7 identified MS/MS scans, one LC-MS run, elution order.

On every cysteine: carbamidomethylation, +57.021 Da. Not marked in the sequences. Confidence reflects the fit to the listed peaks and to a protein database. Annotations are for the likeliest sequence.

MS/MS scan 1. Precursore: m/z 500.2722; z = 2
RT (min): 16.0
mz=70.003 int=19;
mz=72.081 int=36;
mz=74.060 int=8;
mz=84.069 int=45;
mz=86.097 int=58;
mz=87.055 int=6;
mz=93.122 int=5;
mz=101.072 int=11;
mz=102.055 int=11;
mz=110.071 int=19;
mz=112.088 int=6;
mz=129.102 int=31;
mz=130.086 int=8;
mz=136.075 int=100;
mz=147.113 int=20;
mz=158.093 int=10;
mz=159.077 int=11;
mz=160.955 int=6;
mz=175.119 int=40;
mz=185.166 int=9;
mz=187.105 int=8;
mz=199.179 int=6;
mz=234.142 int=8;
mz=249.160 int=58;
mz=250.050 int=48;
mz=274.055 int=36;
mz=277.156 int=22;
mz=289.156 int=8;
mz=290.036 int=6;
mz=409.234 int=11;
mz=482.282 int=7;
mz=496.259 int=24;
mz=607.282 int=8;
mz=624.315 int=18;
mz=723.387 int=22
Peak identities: 175.119: y1; 409.234: y3; 496.259: y4; 624.315: y5; 723.387: y6; 277.156: b2; 158.093: y1-NH3; 249.160: a2; 72.081: immonium V; 86.097: immonium L/I; 101.072: immonium Q; 110.071: immonium H; 112.088: immonium R-NH3; 136.075: immonium Y
Matches: {"YLVQSPHR": "near certain"}
PTMs: none

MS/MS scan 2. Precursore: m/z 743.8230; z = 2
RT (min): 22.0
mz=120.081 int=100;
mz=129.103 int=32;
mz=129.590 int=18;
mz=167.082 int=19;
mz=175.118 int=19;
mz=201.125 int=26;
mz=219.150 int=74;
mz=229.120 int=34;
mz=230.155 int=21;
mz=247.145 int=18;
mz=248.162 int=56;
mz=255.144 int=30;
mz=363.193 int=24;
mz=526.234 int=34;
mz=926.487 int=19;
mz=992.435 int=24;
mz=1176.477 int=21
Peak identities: 248.162: y2; 363.193: y3; 992.435: y8; 247.145: b2; 129.103: y1-H2O; 219.150: a2; 120.081: immonium F
Matches: {"VFTM[+15.9949]SDTYYDTK": "very likely"}
PTMs: oxidation on M4

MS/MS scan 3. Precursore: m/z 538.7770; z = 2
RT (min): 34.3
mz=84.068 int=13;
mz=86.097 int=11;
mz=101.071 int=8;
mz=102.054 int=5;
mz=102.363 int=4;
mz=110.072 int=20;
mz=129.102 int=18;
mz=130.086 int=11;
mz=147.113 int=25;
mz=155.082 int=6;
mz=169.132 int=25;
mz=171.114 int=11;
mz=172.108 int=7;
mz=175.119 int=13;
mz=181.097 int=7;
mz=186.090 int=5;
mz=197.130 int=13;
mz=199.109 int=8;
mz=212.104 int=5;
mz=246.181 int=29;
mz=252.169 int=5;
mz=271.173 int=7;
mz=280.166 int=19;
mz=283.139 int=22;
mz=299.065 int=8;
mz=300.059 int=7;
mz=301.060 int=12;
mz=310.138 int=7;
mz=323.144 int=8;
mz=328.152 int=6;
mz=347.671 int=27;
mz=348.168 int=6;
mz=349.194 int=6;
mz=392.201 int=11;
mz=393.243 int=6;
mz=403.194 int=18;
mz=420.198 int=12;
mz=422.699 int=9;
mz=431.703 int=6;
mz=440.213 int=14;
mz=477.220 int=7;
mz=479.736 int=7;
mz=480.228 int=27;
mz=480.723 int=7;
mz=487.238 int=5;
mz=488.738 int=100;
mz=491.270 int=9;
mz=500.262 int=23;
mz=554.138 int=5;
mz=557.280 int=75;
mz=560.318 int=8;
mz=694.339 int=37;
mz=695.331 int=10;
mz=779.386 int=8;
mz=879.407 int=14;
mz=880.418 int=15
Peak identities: 147.113: y1; 246.181: y2; 779.386: y7; 880.418: y8; 197.130: b2; 129.102: y1-H2O; 130.086: y1-NH3; 431.703: y8-H2O²⁺; 480.723: y9-NH3²⁺; 280.166: b3-H2O; 169.132: a2; 102.054: immonium E
Matches: {"VPTESTTDVK": "very likely"}
PTMs: none

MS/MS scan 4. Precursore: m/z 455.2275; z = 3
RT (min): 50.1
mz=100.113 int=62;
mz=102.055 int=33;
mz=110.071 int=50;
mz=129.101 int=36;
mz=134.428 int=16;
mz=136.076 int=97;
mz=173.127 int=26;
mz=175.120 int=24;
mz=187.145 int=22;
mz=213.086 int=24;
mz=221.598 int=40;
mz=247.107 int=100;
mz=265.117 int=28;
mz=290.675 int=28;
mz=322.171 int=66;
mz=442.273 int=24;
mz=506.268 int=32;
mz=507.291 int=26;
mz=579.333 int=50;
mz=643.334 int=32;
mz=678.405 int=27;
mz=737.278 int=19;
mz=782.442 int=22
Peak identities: 175.120: y1; 506.268: y4; 643.334: y5; 322.171: y5²⁺; 579.333: y5-CH4SO; 678.405: y6-CH4SO; 102.055: a1; 265.117: a2; 110.071: immonium H; 136.076: immonium Y
Matches: {"EYETVVHAM[+15.9949]LR": "very likely"}
PTMs: oxidation on M9

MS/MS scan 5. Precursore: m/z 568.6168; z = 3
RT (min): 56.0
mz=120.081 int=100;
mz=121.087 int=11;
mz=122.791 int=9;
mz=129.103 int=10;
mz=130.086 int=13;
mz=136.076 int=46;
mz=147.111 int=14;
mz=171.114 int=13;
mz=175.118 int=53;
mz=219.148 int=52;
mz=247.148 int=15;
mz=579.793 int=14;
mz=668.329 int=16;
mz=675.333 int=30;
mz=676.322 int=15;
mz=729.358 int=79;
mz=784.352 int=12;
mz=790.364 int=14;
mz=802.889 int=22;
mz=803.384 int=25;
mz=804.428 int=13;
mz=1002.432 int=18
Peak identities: 175.118: y1; 675.333: y6; 790.364: y7; 1002.432: y9; 729.358: y13²⁺; 802.889: y14²⁺; 247.148: b2; 219.148: a2; 171.114: internal-GI; 120.081: immonium F; 803.384: y14²⁺+i
Matches: {"VFGIERPDDVTANDR": "very likely"}
PTMs: none

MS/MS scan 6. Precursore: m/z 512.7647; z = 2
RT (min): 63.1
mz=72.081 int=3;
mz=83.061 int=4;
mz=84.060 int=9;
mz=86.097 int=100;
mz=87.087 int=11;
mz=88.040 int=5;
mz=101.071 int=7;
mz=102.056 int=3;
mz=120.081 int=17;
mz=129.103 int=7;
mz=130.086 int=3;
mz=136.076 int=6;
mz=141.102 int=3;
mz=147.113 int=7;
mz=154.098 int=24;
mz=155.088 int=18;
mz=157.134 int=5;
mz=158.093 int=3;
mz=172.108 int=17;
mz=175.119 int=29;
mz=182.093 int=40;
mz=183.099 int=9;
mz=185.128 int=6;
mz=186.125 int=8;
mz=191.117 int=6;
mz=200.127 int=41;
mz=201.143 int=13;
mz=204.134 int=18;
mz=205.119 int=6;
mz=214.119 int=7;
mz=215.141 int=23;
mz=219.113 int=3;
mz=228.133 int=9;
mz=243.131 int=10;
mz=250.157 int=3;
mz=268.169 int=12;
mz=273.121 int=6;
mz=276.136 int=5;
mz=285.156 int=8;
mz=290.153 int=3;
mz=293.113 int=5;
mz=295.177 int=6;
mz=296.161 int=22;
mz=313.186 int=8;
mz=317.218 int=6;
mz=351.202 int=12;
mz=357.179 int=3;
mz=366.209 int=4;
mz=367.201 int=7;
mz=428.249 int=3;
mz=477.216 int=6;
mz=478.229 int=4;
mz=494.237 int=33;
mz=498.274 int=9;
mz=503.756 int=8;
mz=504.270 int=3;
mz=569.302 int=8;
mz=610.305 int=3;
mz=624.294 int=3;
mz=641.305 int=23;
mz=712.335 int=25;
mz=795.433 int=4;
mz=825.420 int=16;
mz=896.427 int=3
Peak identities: 175.119: y1; 494.237: y4; 641.305: y5; 712.335: y6; 825.420: y7; 313.186: b3; 158.093: y1-NH3; 273.121: y2-NH3; 477.216: y4-NH3; 182.093: b2-H2O; 295.177: b3-H2O; 296.161: b3-NH3; 366.209: b4-H2O; 367.201: b4-NH3; 101.071: a1; 172.108: a2; 503.756: precursor-H2O²⁺; 157.134: internal-AI-CO; 185.128: internal-AI; 191.117: internal-AF-CO; 219.113: internal-AF; 276.136: internal-AFG; 86.097: immonium L/I; 88.040: immonium D; 120.081: immonium F
Matches: {"QAIAFGFDR": "very likely", "QALAFGFDR": "long shot"}
The sequence fits with Ile and with Leu.
PTMs: none

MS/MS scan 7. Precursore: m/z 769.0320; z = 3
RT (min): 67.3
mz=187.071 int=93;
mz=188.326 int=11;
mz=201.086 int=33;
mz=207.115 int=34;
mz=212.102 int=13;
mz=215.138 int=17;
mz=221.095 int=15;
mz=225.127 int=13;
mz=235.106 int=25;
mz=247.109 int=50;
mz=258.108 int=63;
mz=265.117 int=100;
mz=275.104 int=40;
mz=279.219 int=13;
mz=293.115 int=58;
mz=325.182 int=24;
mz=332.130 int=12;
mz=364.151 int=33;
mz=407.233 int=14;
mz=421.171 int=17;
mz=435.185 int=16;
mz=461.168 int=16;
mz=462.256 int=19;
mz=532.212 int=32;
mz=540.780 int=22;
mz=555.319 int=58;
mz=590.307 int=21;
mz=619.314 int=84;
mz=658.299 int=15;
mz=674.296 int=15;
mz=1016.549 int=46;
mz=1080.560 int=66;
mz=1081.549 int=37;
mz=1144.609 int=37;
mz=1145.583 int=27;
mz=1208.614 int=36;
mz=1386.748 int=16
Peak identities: 407.233: y3; 619.314: y5; 1080.560: y9; 540.780: y9²⁺; 1208.614: y11; 293.115: b2; 555.319: y5-CH4SO; 1144.609: y11-CH4SO; 1386.748: y13-CH4SO; 275.104: b2-H2O; 332.130: b3-H2O; 461.168: b4-H2O; 532.212: b5-H2O; 265.117: a2; 258.108: internal-GEA; 364.151: internal-AYE; 421.171: internal-YGEA; 435.185: internal-AAYE
Matches: {"EYGEAAAYEIGAPNLHPDLM[+15.9949]K": "very likely"}
PTMs: oxidation on M20

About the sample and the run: The study's record names Streptococcus pneumoniae TIGR4 and Streptococcus pneumoniae D39. Filtered lysates separated on Superdex 75 SEC; fractions 4-5 concentrated (10 kDa cutoff), run on 12% SDS-PAGE, Coomassie-stained bands excised and trypsin-digested; LC-MS/MS on Q Exactive HF. Sample conditions: strain: TIGR4; genotype: wild type; material: cell lysate; extract: size-exclusion fractions 4-5, >10 kDa, SDS-PAGE band. Digested with trypsin. The data come from Q Exactive HF.